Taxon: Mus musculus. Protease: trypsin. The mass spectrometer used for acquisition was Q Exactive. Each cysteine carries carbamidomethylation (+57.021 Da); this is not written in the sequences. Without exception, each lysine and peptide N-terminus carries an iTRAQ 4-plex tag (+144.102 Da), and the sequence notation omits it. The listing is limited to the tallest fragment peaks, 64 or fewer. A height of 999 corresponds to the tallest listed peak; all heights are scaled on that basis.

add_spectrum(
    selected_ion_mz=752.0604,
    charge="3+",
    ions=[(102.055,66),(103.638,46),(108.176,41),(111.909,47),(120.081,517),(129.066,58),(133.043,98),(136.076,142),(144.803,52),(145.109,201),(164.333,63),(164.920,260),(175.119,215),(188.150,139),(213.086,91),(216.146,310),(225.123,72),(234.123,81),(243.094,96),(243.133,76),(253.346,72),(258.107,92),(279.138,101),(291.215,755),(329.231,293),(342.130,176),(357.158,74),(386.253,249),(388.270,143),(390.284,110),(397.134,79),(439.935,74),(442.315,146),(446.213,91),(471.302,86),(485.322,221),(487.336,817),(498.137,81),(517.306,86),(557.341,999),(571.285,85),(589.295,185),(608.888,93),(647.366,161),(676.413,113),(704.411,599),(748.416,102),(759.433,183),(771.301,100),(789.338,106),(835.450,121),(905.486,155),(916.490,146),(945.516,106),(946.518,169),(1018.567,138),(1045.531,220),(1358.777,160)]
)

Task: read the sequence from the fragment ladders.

With a charge of 3+, the precursor at m/z 752.0604 amounts to 2253.159 Da as a neutral molecule.

y series (read from the C-terminus; start 19.018, water plus a proton):
y1 291.215: +272.197 = K(+144.10)
y2 390.284: +99.069 = V
y3 487.336: +97.052 = P
y4 647.366: +160.030 = C(+57.02)
y5 748.416: +101.050 = T
y6 835.450: +87.034 = S
Remaining mass between the last y ion and MH+: 1418.72 = an unresolved gap

b ions: N-terminus first, starting mass one proton (1.007):
b1 216.146: +215.139 = A with the terminal +144.10
b2 329.231: +113.085 = L/I
b3 442.315: +113.084 = L/I
b4 557.341: +115.026 = D
b5 704.411: +147.070 = F
b7 916.490: +212.079 = possibly D + P (order not shown)
b8 1045.531: +129.041 = E

Given the precursor mass, the b ion at 1045.531 and the y ion at 835.450 break bonds that are 374.19 apart: an unresolved gap

So far the sequence reads ALLDF{212.079}E{374.19}STCPVK, with masses in place of the unread parts. Mass does not tell L from I, so L stands for either.

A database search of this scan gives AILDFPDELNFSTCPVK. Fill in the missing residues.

PD weighs 212.080, for the gap of 212.079.
LNF weighs 374.195, for the gap of 374.19.
Its calculated mass is 2253.159 Da, and the precursor gives 2253.159.

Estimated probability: 0.99
Annotated peaks: 102.055 imm(E), 120.081 imm(F), 133.043 imm(C(cam)), 145.109 whole tag, 188.150 a1, 213.086 internal PD, 216.146 b1, 225.123 internal EL-H2O, 243.133 internal EL, 291.215 y1, 329.231 b2, 342.130 internal PDE, 357.158 internal CPV, 390.284 y2, 442.315 b3, 487.336 y3, 557.341 b4, 647.366 y4, 676.413 a5, 704.411 b5, 748.416 y5, 835.450 y6, 916.490 b7, 1045.531 b8